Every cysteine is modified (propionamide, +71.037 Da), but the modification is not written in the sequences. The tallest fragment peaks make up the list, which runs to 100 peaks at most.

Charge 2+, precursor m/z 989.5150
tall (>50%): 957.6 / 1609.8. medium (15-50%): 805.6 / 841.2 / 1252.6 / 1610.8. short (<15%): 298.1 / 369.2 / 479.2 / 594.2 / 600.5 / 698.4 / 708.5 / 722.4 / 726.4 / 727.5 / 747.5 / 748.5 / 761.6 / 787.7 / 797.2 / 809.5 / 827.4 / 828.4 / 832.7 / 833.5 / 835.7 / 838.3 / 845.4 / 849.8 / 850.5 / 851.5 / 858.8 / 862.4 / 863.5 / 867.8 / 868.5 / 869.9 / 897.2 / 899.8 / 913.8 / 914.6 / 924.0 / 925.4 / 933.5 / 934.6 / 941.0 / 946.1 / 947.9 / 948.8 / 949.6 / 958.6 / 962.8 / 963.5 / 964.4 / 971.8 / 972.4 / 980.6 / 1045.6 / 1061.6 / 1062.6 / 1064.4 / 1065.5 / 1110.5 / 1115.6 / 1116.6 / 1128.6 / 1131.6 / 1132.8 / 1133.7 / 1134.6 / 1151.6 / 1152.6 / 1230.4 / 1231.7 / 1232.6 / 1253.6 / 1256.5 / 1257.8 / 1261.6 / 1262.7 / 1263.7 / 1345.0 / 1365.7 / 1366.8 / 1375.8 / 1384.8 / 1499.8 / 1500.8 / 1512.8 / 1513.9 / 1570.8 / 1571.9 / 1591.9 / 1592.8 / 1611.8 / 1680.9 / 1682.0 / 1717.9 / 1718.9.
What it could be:
- SPLAPFITSTLQQDAFNK | high
Chemical formula: C90H140N22O28 | Precursor mass error: -2.7 ppm | Share of listed intensity explained: 51% | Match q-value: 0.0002 | Observed mass: 1977.015 Da | Residues the ladder does not order: P2-L3, S9-T10, N17-K18
Peaks accounted for: 369.2 = b4+; 479.2 = y4+; 594.2 = y5+; 698.4 = a7+; 708.5 = b7-H2O+; 722.4 = y6+; 726.4 = b7+; 727.5 = b7+ isotope; 805.6 = y14++; 809.5 = b8-H2O+; 827.4 = b8+; 828.4 = b8+ isotope; 841.2 = y15++; 850.5 = y7+; 851.5 = y7+ isotope; 946.1 = y17++; 963.5 = y8+; 964.4 = y8+ isotope; 1110.5 = b11-H2O+; 1128.6 = b11+; 1133.7 = y10-H2O+; 1151.6 = y10+; 1152.6 = y10+ isotope; 1252.6 = y11+; 1253.6 = y11+ isotope; 1365.7 = y12+; 1384.8 = b13+; 1499.8 = b14+; 1500.8 = b14+ isotope; 1512.8 = y13+; 1513.9 = y13+ isotope; 1570.8 = b15+; 1571.9 = b15+ isotope; 1592.8 = y14-NH3+; 1609.8 = y14+; 1610.8 = y14+ isotope; 1680.9 = y15+; 1682.0 = y15+ isotope; 1717.9 = b16+; 1718.9 = b16+ isotope

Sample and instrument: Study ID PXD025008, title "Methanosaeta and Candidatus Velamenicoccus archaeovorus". Proteolytic enzyme: trypsin. Fragmentation by CID; spectra measured on LTQ Orbitrap Velos. Fragment m/z values are accurate only to about 0.5.